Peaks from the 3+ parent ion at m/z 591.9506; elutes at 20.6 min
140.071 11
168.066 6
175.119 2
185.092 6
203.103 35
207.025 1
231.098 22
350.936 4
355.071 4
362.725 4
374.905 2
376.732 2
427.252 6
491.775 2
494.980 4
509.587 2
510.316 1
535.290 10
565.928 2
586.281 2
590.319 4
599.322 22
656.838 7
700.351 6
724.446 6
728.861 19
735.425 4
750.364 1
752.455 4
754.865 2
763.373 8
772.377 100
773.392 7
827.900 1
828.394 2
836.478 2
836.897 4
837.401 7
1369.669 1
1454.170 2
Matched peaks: y1 = 175.12 | y7 = 752.46 | y7^2 = 376.73 | y8^2 = 427.25 | y9^2 = 491.78 | y10^2 = 535.29 | y11^2 = 599.32 | y12^2 = 656.84 | y13^2 = 700.35 | y14^2 = 728.86 | y15^2 = 772.38 | y16^2 = 836.90 | b2 = 231.10 | y4-NH3 = 510.32 | y7-NH3 = 735.43 | y8-NH3 = 836.48 | y11-H2O^2 = 590.32 | y15-H2O^2 = 763.37 | y16-H2O^2 = 827.90 | y16-NH3^2 = 828.39 | a2 = 203.10 | precursor-NH3^3 = 586.28 | y16^2 iso1 = 837.40
Assignment: TESGSDQSETPGAPVRR (confidence 0.99)
Precursor mass error: +0.6 ppm
Neutral mass: 1772.830 Da
Order taken from the database: P11-R16

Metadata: Sample organism: Homo sapiens. Protein cleavage by trypsin. Fragmentation technique: HCD.